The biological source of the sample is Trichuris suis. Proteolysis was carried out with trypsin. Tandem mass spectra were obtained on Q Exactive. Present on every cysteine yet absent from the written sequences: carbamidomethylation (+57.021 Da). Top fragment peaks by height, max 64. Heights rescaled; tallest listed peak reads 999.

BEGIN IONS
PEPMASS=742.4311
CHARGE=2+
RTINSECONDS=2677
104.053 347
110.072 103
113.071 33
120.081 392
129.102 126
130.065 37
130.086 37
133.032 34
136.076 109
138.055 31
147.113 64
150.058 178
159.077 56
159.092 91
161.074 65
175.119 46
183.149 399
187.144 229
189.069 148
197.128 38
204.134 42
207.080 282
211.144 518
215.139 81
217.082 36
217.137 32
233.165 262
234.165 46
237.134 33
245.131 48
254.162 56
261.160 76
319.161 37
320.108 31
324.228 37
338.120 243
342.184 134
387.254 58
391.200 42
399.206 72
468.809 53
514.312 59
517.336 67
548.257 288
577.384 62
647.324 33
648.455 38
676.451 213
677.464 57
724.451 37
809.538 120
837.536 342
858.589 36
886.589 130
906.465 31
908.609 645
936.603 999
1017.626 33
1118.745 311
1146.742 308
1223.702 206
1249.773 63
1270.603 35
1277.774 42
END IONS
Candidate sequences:
  FIPRPLLVPLMGM [secure]
Mods: none | Explained intensity: 79% | Backbone bonds with an ion: 9 of 12 | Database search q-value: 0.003 | From protein: Strictosidine synthase conserved region domain-containing protein (M513_07435, A0A085NCC8) | Location: 367-379 | Protein's organism: Trichuris suis | Measured neutral mass: 1482.848 Da | Order taken from the database: F1-I2, P3-R4, P5-L6
Ions assigned:
| m/z | ion |
|---|---|
| 150.058 | y1 |
| 207.080 | y2 |
| 338.120 | y3 |
| 548.257 | y5 |
| 647.324 | y6 |
| 1223.702 | y11 |
| 261.160 | b2 |
| 514.312 | b4 |
| 724.451 | b6 |
| 837.536 | b7 |
| 936.603 | b8 |
| 468.809 | b8++ |
| 517.336 | b9++ |
| 1146.742 | b10 |
| 1277.774 | b11 |
| 189.069 | y2-H2O |
| 320.108 | y3-H2O |
| 233.165 | a2 |
| 809.538 | a7 |
| 908.609 | a8 |
| 1118.745 | a10 |
| 183.149 | internal-IP-CO |
| 197.128 | internal-VP |
| 211.144 | internal-IP |
| 217.137 | internal-LM-CO |
| 245.131 | internal-LM |
| 254.162 | internal-PR |
| 324.228 | internal-PLL |
| 342.184 | internal-PLM |
| 399.206 | internal-PLMG |
| 577.384 | internal-PRPLL |
| 676.451 | internal-PRPLLV |
| 104.053 | immonium M |
| 120.081 | immonium F |